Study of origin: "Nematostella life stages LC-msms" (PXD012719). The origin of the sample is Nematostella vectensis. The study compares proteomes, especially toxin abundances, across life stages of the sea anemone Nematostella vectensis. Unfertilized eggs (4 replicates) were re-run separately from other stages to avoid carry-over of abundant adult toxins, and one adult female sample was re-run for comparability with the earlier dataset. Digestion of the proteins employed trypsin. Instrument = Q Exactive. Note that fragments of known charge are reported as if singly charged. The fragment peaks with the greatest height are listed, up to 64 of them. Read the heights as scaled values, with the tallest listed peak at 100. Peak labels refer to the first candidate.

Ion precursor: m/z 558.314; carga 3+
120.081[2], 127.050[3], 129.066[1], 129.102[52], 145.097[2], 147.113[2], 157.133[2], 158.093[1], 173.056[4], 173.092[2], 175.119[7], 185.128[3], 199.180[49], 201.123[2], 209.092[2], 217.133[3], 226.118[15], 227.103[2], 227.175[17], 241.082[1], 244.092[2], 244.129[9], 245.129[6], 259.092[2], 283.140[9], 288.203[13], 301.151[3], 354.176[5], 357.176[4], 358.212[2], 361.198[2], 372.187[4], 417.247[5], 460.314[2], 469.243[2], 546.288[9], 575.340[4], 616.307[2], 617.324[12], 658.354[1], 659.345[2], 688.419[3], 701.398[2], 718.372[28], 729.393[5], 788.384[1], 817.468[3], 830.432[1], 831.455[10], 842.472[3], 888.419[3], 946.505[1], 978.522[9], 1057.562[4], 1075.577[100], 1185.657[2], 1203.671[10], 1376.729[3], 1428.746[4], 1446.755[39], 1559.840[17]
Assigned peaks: y_1 (175.119), y_2 (288.203), y_3 (417.247), y_4 (546.288), y_5 (617.324), y_6 (718.372), y_7 (831.455), y_8 (978.522), y_9 (1075.577), y_10 (1203.671), y_13 (1446.755), y_14 (1559.840), b_2 (227.175), b_8 (842.472), y_1-NH3 (158.093), y_9-H2O (1057.562), y_10-H2O (1185.657), y_13-H2O (1428.746), a_2 (199.180), AG internal (129.066), TA-CO internal (145.097), LA-CO internal (157.133), GD internal (173.056), TA internal (173.092), LA internal (185.128), PF-CO internal (217.133), EE-H2O internal (241.082), AGD internal (244.092), DK internal (244.129), PF internal (245.129), EE internal (259.092), GDK internal (301.151), LAGD internal (357.176), PFI internal (358.212), AGDK internal (372.187), imm F (120.081)
Shortlist: {"ILAGDKPFITAEELR": 0.99}
Elemental formula: C76H125N19O23
Calculated monoisotopic mass: 1671.9196 Da
Neutral mass: 1671.920 Da
Order taken from the database: A3-D5